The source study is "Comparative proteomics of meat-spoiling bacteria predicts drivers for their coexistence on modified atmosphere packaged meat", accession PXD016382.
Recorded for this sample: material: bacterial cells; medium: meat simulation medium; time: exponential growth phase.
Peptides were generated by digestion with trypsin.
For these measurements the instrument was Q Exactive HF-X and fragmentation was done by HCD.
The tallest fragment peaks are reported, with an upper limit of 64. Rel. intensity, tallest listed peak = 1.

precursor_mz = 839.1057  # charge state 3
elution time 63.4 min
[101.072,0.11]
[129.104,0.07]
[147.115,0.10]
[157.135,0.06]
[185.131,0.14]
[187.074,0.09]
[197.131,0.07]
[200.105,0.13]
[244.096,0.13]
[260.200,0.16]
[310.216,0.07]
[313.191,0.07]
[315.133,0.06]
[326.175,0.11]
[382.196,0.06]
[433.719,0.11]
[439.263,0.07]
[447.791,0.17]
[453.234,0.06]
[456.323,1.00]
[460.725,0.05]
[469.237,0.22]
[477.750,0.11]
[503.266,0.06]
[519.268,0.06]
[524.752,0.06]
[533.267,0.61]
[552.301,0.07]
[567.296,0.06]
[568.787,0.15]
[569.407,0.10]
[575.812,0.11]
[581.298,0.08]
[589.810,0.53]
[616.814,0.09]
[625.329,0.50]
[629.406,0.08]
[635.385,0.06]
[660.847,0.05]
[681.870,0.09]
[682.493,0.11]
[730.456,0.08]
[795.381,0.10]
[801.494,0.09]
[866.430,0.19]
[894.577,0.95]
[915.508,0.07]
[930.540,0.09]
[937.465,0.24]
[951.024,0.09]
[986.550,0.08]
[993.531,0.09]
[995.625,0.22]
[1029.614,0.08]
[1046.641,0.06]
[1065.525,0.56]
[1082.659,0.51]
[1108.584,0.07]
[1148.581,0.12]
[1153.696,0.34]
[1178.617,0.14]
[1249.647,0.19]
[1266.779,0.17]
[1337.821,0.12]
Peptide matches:
* EGLDEAAAN(deam)ELKETLEATGAAVALK (confidence 0.80)
Neutral mass: 2514.295 Da
Identified fragments:
  129.104 y1-18
  147.115 y1
  187.074 b2
  260.200 y2
  629.406 y7
  730.456 y8
  801.494 y9
  915.508 y18^2+
  930.540 y10
  951.024 y19^2+
  986.550 y20^2+
  1108.584 y22^2+